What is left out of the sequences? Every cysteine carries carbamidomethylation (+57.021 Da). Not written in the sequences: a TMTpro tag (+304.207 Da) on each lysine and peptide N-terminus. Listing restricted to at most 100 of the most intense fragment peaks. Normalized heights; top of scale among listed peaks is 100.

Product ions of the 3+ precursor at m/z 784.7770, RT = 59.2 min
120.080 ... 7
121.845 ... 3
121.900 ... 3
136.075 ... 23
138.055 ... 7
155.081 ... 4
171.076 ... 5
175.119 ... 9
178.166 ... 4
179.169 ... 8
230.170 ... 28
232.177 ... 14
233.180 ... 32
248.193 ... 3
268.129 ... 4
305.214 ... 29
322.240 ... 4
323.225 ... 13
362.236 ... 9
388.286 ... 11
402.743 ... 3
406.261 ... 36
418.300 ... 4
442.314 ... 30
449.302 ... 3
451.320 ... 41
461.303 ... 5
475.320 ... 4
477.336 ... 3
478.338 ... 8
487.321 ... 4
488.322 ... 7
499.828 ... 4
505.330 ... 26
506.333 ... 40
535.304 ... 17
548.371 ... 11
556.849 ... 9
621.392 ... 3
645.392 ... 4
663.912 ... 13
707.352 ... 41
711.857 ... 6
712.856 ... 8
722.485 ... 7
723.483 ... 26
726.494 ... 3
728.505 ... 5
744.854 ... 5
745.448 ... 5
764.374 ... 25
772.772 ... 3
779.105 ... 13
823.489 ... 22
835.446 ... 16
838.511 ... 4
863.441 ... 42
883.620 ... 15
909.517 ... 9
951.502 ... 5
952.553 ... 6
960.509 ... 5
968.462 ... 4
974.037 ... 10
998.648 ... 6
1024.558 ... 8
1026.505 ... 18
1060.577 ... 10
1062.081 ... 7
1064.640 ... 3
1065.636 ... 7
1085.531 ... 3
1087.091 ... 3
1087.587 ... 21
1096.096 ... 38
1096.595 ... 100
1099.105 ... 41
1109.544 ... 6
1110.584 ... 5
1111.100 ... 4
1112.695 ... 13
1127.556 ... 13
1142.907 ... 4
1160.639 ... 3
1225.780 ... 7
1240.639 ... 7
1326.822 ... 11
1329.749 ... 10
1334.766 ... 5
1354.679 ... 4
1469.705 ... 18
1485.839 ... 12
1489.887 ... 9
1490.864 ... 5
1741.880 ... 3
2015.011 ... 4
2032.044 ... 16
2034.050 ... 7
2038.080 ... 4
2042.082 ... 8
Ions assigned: {"451.320": "y1", "883.620": "y2", "442.314": "y2(2+)", "998.648": "y3", "499.828": "y3(2+)", "1112.695": "y4", "556.849": "y4(2+)", "1225.780": "y5", "1326.822": "y6", "663.912": "y6(2+)", "1489.887": "y7", "745.448": "y7(2+)", "823.489": "y9(2+)", "909.517": "y11(2+)", "974.037": "y12(2+)", "406.261": "b1", "535.304": "b2", "707.352": "b4", "764.374": "b5", "863.441": "b6", "1026.505": "b7", "1127.556": "b8", "1240.639": "b9", "1354.679": "b10", "1469.705": "b11", "951.502": "b12(2+)", "1109.544": "b8-H2O", "835.446": "a6", "779.105": "precursor-NH3(3+)", "136.075": "immonium Y", "305.214": "tag ion"}
Peptide matches:
* TEGDGVYTLNDKK (high)
Modifications: only the fixed ones; Chemical formula: C85[13C]21H173N19[15N]6O33; Theoretical neutral mass: 2351.3154 Da; Precursor error: -2.7 ppm; Matched intensity: 42%; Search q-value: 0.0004; Measured neutral mass: 2351.309 Da; Residues the ladder does not order: G3-D4

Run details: In terms of species, the sample is from Homo sapiens. Proteins were digested with trypsin. The spectra come from Orbitrap Exploris 480, and fragmentation was by HCD.